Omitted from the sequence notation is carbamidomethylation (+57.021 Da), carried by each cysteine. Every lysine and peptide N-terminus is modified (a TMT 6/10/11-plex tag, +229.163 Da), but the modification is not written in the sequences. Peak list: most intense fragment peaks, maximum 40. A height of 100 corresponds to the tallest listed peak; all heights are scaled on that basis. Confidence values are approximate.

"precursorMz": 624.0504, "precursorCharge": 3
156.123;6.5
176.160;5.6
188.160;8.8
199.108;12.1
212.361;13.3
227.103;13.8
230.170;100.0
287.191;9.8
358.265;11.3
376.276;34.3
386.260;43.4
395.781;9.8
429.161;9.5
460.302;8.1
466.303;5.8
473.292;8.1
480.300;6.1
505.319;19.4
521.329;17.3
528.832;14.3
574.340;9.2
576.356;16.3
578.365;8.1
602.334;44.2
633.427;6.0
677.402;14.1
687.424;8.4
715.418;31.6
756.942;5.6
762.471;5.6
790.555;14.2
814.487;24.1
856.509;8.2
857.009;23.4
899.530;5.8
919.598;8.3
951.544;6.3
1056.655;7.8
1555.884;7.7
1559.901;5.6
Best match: GVSEIVHEGKK, confident, 99%
Mods: only the fixed ones
Monoisotopic mass: 1869.1292 Da
Mass error: +0.1 ppm
Explained intensity: 65%
Bond coverage: 9 of 10
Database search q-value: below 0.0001
Protein: Fatty acid-binding protein, liver (Fabp1, P12710)
Position in protein: 37-47
Species: Mus musculus
Fragment ions: {"whole tag": 230.170, "b4": 602.334, "b2": 386.260, "y1": 376.276, "b5": 715.418, "b6": 814.487, "y5++": 528.832, "y3": 790.555, "a2": 358.265, "y3++": 395.781, "b1": 287.191, "a4": 574.340, "a5": 687.424, "y4": 919.598, "y6++": 578.365, "b3": 473.292, "y4++": 460.302, "y5": 1056.655, "b7": 951.544}

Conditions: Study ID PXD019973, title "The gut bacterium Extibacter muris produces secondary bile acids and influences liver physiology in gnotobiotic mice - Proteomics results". The sample derives from Mus musculus. The sample: material: liver. The proteins underwent trypsin digestion. Measurements were performed with Q Exactive HF as the instrument.